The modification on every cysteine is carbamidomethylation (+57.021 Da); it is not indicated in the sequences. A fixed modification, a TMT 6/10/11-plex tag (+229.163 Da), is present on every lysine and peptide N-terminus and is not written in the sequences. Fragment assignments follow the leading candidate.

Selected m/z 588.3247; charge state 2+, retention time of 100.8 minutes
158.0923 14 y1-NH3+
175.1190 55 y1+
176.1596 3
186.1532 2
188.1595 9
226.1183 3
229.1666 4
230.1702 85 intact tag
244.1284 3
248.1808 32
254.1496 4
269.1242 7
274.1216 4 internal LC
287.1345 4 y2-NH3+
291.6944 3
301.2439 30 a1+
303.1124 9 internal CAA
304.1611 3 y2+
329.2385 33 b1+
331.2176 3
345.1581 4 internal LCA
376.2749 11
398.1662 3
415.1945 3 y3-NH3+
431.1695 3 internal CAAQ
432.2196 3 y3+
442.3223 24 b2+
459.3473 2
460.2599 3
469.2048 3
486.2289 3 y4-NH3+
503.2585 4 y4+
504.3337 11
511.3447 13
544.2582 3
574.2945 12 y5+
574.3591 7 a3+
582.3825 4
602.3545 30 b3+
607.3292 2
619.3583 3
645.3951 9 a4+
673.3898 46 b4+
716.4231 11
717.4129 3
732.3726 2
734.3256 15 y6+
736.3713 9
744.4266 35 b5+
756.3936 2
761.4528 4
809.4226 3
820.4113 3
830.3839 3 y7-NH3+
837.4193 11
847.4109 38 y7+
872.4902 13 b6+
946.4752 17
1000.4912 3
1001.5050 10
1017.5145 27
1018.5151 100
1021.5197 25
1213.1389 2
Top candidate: VLCAAQER (firm)
PTMs: only the fixed ones
Formula: C46[13C]4H87N14[15N]O15S
Precursor error: +1.5 ppm
Matched intensity: 57%
Observed mass: 1174.635 Da

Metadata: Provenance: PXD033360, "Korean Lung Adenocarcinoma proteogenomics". The sample was taken from Homo sapiens. The sample: material: lung tissue; clinical group: never-smoker lung adenocarcinoma without EGFR or ALK alteration; extract: tryptic peptides, high-pH reversed-phase fraction, global proteome; fraction: 20. Digestion enzyme: trypsin. MS instrument: Q Exactive | fragmentation: HCD.